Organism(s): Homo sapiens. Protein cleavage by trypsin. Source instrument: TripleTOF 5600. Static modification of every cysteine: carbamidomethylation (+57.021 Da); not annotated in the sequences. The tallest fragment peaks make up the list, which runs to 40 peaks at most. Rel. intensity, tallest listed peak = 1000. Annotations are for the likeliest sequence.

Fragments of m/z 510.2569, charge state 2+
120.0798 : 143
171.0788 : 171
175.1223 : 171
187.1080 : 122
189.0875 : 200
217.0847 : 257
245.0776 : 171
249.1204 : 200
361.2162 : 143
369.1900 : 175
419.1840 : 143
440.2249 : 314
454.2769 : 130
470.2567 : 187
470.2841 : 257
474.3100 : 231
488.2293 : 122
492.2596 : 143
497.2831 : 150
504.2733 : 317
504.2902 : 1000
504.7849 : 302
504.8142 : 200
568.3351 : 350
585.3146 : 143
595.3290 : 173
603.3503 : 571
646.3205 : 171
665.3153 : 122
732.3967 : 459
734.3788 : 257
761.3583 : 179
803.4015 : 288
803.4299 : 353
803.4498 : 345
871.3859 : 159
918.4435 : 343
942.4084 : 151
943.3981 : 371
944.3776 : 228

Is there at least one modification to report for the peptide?
No, there is none to report.

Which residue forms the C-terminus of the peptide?
R = arginine.

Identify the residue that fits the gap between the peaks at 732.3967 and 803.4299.
The gap amounts to 71.0332; the matching residue is alanine (A) at residue mass 71.0371.

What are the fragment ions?
ion	m/z
y1 +R	175.1223
y3 +VS	361.2162
y4 +L	474.3100
y5 +E	603.3503
y6 +E	732.3967
y7 +A	803.4299
y8 +D	918.4435
b2 +TD	217.0847
a2	189.0875

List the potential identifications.
TDAEELVSR (confident, 99%)